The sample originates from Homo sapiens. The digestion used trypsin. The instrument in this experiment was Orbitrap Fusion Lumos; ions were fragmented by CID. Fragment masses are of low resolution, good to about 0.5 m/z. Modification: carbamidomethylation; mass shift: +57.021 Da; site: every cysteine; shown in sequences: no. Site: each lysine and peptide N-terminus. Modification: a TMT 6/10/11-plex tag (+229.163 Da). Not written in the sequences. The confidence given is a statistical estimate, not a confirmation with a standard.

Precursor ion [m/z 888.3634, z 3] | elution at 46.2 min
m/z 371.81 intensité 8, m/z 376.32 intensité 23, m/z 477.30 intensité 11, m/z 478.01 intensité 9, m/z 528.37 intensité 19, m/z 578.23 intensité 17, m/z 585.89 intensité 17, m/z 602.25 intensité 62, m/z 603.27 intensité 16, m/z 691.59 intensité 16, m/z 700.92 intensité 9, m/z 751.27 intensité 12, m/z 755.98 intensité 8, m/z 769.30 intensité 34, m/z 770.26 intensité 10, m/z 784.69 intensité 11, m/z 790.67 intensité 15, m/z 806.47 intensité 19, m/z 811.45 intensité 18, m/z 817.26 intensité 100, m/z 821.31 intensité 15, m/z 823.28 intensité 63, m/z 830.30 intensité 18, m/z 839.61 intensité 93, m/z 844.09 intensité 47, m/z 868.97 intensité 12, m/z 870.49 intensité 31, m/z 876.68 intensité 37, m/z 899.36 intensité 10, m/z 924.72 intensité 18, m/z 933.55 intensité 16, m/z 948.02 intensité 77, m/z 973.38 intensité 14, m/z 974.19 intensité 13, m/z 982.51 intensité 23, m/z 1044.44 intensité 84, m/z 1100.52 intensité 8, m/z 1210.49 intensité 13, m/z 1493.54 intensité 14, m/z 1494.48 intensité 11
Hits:
- VLQDS[+79.9663]DS[+79.9663]ETEDTNAS[+79.9663]PEK [0.70]
- VLQDSDS[+79.9663]ET[+79.9663]EDTNAS[+79.9663]PEK [0.05]
- VLQDS[+79.9663]DSET[+79.9663]EDTNAS[+79.9663]PEK [0.05]
The doubt is over which residue is modified.
Protein: Claspin (CLSPN, Q9HAW4) | Observed mass: 2662.068 Da
Peak identities, taking the likeliest candidate:
* 371.81 = y5-H3PO4^2+
* 376.32 = y1
* 478.01 = y6^2+
* 528.37 = y7^2+
* 585.89 = y8^2+
* 602.25 = y3
* 603.27 = y3 M+1
* 700.92 = y10^2+
* 751.27 = y4-H2O
* 755.98 = b11-H3PO4^2+
* 769.30 = y4
* 770.26 = y4 M+1
* 806.47 = b12-H3PO4^2+
* 823.28 = y5-NH3
* 899.36 = b14-H3PO4^2+
* 948.02 = b14^2+
* 982.51 = b15-H3PO4^2+
* 1493.54 = b10
* 1494.48 = b10 M+1